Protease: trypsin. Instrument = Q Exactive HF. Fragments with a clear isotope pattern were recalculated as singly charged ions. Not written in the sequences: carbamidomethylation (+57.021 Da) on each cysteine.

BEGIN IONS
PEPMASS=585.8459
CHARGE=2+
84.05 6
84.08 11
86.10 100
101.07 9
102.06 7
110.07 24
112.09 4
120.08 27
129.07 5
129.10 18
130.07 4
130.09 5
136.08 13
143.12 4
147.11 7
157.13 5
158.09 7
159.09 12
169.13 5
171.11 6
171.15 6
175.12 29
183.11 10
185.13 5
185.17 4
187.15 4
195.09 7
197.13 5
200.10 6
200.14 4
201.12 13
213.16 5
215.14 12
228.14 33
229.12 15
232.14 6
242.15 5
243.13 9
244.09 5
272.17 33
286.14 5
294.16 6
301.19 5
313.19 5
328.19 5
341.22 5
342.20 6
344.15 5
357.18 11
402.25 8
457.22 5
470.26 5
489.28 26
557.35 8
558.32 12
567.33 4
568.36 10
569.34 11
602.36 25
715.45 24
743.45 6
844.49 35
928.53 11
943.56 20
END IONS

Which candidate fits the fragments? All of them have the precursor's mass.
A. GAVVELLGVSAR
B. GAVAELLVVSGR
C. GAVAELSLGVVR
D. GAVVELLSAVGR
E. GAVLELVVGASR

D fits best. Counting the matched b and y ions gives 8 for A, 5 for B, 4 for C, 10 for D and 7 for E.

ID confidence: 99%
Fragment assignments: 86.10 imm. L/I, 844.49 y8, 228.14 b3, 175.12 y1, 489.28 y5, 602.36 y6, 715.45 y7, 943.56 y9, 229.12 int(VE), 201.12 int(LS), 215.14 int(EL-CO), 183.11 int(LS-H2O), 243.13 int(EL), 101.07 a2, 402.25 y4, 102.06 imm. E, 158.09 y1-NH3, 84.05 imm. E-H2O, 232.14 y2, 342.20 int(VEL), 171.11 int(AV), 129.07 b2, 328.19 int(VVE), 112.09 imm. R-NH3, 200.14 a3, 143.12 int(AV-CO)